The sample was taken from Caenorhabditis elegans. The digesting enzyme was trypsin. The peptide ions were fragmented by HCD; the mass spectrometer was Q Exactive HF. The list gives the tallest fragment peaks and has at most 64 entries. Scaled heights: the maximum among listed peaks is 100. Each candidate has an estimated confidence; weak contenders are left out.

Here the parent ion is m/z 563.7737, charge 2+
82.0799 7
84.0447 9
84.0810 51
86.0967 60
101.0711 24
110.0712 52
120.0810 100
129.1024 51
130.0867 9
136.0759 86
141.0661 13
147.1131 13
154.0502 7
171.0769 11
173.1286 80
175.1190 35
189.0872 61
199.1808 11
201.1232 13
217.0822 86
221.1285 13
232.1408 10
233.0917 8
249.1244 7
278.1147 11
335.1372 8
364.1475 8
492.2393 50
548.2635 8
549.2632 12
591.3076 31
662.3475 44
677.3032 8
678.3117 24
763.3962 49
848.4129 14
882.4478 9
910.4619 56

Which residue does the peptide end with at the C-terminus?
R, arginine.

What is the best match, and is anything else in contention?
SEFTAVSTER [99%]

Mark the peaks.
{"120.0810": "imm(F)", "217.0822": "b2", "189.0872": "a2", "910.4619": "y8", "492.2393": "y4", "763.3962": "y7", "662.3475": "y6", "175.1190": "y1", "591.3076": "y5", "221.1285": "int(FT-CO)", "84.0447": "imm(E-H2O)", "364.1475": "b3", "249.1244": "int(FT)"}

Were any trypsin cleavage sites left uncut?
No missed cleavages.

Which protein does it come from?
Dolichyl-diphosphooligosaccharide--protein glycosyltransferase subunit dad-1 (dad-1, P52872), residues 83 to 92.